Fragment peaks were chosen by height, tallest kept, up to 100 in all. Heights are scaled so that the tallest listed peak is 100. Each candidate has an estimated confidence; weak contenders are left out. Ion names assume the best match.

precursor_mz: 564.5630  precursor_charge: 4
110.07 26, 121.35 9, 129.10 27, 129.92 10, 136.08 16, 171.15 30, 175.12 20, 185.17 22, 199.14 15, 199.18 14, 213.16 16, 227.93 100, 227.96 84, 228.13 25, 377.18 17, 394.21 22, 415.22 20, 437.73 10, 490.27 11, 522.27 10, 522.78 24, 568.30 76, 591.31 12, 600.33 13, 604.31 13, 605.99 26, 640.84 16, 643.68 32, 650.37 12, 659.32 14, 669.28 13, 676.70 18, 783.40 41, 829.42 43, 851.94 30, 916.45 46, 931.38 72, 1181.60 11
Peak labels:
110.07  immonium H
171.15  int. VV-CO
175.12  y1
185.17  int. LV-CO
199.14  int. VV
213.16  int. LV
228.13  b3
377.18  y3
415.22  y7 2+
490.27  y4
522.78  y9 2+
568.30  y15 3+
591.31  y10 2+
604.31  y5
605.99  y16 3+
640.84  y11 2+
643.68  y17 3+
676.70  y18 3+
783.40  y14 2+
829.42  y7
851.94  y15 2+
916.45  y8
1181.60  y10
Top hit: GGLVLIHGEVVHKSPQNLSDR
Match probability: 99%
Competing matches: none
Molecular formula: C98H163N31O30 | Calculated mass: 2254.2182 Da | Precursor error: +2.1 ppm | Backbone bonds with an ion: 14 of 20 | Order not shown by the fragments: G1-L3, G8-V10, P15-Q16, S19-D20

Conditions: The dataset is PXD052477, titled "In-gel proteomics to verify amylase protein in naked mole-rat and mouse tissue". The study covers Mus musculus and Heterocephalus glaber. Sample conditions: extract: in-gel tryptic digest. Proteins were cut into peptides with trypsin. The fragmentation method was HCD, and the measurements were made on Orbitrap Exploris 480.